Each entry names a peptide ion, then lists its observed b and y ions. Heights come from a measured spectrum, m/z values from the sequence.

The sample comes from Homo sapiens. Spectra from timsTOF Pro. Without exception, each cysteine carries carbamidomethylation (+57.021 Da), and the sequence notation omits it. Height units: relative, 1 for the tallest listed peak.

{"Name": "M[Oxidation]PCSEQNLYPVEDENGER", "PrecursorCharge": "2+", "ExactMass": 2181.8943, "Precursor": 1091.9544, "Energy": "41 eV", "ions": [[604.269, 1.00, "y5"], [621.201, 0.31, "b5"], [749.259, 0.18, "b6"], [848.338, 0.69, "y7"], [976.386, 0.45, "b8"], [1044.459, 0.68, "y9"], [1139.450, 0.18, "b9"], [1207.523, 0.15, "y10"]]}

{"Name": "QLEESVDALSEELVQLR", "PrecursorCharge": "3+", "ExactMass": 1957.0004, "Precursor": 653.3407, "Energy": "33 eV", "ions": [[288.203, 0.26, "y2"], [416.262, 0.36, "y3"], [487.269, 0.22, "y8^2"], [500.235, 0.08, "b4"], [515.330, 1.00, "y4"], [579.330, 0.13, "y10^2"], [587.267, 0.27, "b5"], [628.414, 0.63, "y5"], [686.336, 0.19, "b6"], [686.378, 0.03, "y12^2"], [757.457, 0.42, "y6"], [794.415, 0.06, "y14^2"], [801.362, 0.32, "b7"], [872.400, 0.12, "b8"], [886.499, 0.38, "y7"], [915.478, 0.11, "y16^2"], [973.531, 0.29, "y8"], [1086.615, 0.03, "y9"], [1330.601, 0.06, "b12"]]}

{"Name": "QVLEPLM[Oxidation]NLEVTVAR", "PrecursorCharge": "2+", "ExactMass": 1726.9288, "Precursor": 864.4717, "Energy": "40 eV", "ions": [[228.134, 1.00, "b2"], [246.156, 0.87, "y2"], [341.218, 0.78, "b3"], [345.224, 0.55, "y3"], [446.272, 0.70, "y4"], [470.261, 0.64, "b4"], [545.341, 0.57, "y5"], [567.314, 0.29, "b5"], [674.383, 0.97, "y6"], [680.398, 0.48, "b6"], [787.467, 0.51, "y7"], [827.433, 0.61, "b7"], [901.510, 0.52, "y8"], [941.476, 0.37, "b8"], [1048.546, 0.49, "y9"], [1054.560, 0.61, "b9"], [1258.682, 0.77, "y11"], [1387.725, 0.27, "y12"], [1500.809, 0.34, "y13"]]}

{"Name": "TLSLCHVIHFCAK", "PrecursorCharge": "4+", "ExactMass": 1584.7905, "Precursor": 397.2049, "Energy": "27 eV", "ions": [[218.150, 0.66, "y2"], [331.658, 0.44, "y5^2"], [378.181, 0.40, "y3"], [506.263, 0.52, "y8^2"], [525.249, 1.00, "y4"], [662.308, 0.47, "y5"], [686.337, 0.42, "y11^2"], [775.392, 0.26, "y6"], [874.460, 0.19, "y7"], [1171.550, 0.18, "y9"]]}

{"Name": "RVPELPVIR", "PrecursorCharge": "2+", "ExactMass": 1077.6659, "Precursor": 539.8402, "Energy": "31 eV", "ions": [[256.177, 0.24, "b2"], [482.272, 0.38, "b4"], [484.324, 0.26, "y4"], [595.356, 0.38, "b5"], [597.408, 0.46, "y5"], [692.409, 0.13, "b6"], [726.451, 0.18, "y6"], [791.477, 0.27, "b7"], [823.504, 1.00, "y7"], [904.561, 0.17, "b8"], [922.572, 0.20, "y8"]]}

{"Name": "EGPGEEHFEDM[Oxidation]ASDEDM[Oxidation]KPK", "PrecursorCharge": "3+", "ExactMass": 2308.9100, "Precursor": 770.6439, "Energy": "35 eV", "ions": [[372.261, 0.73, "y3"], [470.188, 0.33, "b5"], [483.216, 0.98, "y8^2"], [519.296, 0.48, "y4"], [592.252, 0.98, "y10^2"], [599.231, 0.52, "b6"], [856.351, 0.65, "y14^2"], [878.392, 0.52, "y7"], [896.318, 0.64, "b16^2"], [965.424, 0.67, "y8"], [1013.904, 1.00, "y17^2"], [1036.462, 0.12, "y9"], [1062.430, 0.49, "y18^2"], [1127.428, 0.27, "b10"]]}

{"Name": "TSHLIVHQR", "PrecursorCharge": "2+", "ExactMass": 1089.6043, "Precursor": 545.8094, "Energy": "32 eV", "ions": [[303.178, 0.13, "y2"], [439.230, 0.21, "b4"], [440.236, 0.15, "y3"], [652.389, 1.00, "y5"], [788.441, 0.03, "b7"], [902.532, 0.09, "y7"], [916.500, 0.01, "b8"]]}

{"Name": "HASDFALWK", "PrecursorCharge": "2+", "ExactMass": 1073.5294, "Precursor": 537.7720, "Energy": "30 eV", "ions": [[209.103, 0.73, "b2"], [333.192, 1.00, "y2"], [411.162, 0.27, "b4"], [446.276, 0.44, "y3"], [517.313, 0.07, "y4"], [558.231, 0.62, "b5"], [629.268, 0.66, "b6"], [664.382, 0.18, "y5"], [742.352, 0.82, "b7"], [779.409, 0.36, "y6"], [866.441, 0.22, "y7"], [928.431, 0.28, "b8"], [937.478, 0.44, "y8"]]}

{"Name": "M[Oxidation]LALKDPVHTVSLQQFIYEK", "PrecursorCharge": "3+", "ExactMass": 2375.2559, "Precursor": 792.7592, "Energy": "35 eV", "ions": [[261.127, 0.64, "b2"], [276.155, 0.49, "y2"], [332.164, 0.79, "b3"], [439.219, 0.48, "y3"], [445.248, 0.54, "b4"], [511.279, 1.00, "b9^2"], [552.303, 0.20, "y4"], [561.802, 0.63, "b10^2"], [573.343, 0.58, "b5"], [578.306, 0.65, "y9^2"], [611.337, 0.58, "b11^2"], [654.853, 0.44, "b12^2"], [688.370, 0.51, "b6"], [699.371, 0.50, "y5"], [711.395, 0.49, "b13^2"], [746.893, 0.50, "y12^2"], [775.424, 0.46, "b14^2"], [785.423, 0.46, "b7"], [827.430, 0.32, "y6"], [839.453, 0.53, "b15^2"], [844.954, 0.56, "y14^2"], [884.491, 0.20, "b8"], [902.467, 0.50, "y15^2"], [912.987, 0.59, "b16^2"], [955.488, 0.08, "y7"], [966.515, 0.84, "y16^2"], [969.529, 0.37, "b17^2"], [1023.057, 0.49, "y17^2"], [1051.061, 0.18, "b18^2"], [1058.575, 0.49, "y18^2"], [1068.572, 0.53, "y8"], [1115.583, 0.47, "b19^2"], [1122.598, 0.08, "b10"], [1155.604, 0.37, "y9"], [1221.666, 0.28, "b11"], [1254.673, 0.50, "y10"], [1355.721, 0.35, "y11"]]}

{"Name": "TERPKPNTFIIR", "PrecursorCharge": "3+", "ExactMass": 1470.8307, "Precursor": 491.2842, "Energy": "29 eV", "ions": [[231.098, 0.12, "b2"], [288.203, 0.22, "y2"], [355.203, 0.19, "b6^2"], [387.199, 0.27, "b3"], [401.287, 0.69, "y3"], [412.225, 0.25, "b7^2"], [430.753, 0.03, "y7^2"], [462.749, 0.20, "b8^2"], [484.251, 0.13, "b4"], [536.283, 0.24, "b9^2"], [543.327, 0.20, "y9^2"], [548.355, 0.25, "y4"], [592.825, 0.17, "b10^2"], [612.346, 0.75, "b5"], [621.378, 0.20, "y10^2"], [649.403, 1.00, "y5"], [685.899, 0.30, "y11^2"], [709.399, 0.13, "b6"], [763.446, 0.23, "y6"], [823.442, 0.12, "b7"], [860.499, 0.21, "y7"], [924.490, 0.06, "b8"], [1071.558, 0.06, "b9"]]}

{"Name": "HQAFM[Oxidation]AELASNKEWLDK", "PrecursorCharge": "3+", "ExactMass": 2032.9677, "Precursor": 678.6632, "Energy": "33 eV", "ions": [[242.619, 0.66, "b4^2"], [262.140, 0.48, "y2"], [266.125, 0.20, "b2"], [316.136, 0.36, "b5^2"], [337.162, 0.33, "b3"], [351.655, 1.00, "b6^2"], [375.224, 0.53, "y3"], [409.724, 0.66, "y6^2"], [416.176, 0.53, "b7^2"], [472.718, 0.61, "b8^2"], [484.230, 0.44, "b4"], [510.261, 0.87, "y8^2"], [545.780, 0.89, "y9^2"], [561.303, 0.19, "y4"], [602.322, 0.56, "y10^2"], [631.266, 0.75, "b5"], [666.843, 0.74, "y11^2"], [690.346, 0.55, "y5"], [702.303, 0.67, "b6"], [737.343, 0.73, "b13^2"], [818.441, 0.36, "y6"], [830.383, 0.63, "b14^2"], [831.345, 0.33, "b7"], [849.414, 0.40, "y14^2"], [884.932, 0.76, "y15^2"], [932.484, 0.09, "y7"], [944.429, 0.45, "b8"], [944.438, 0.12, "b16^2"], [948.962, 0.46, "y16^2"], [1015.467, 0.17, "b9"], [1019.516, 0.29, "y8"], [1090.553, 0.33, "y9"], [1102.499, 0.37, "b10"], [1203.637, 0.19, "y10"]]}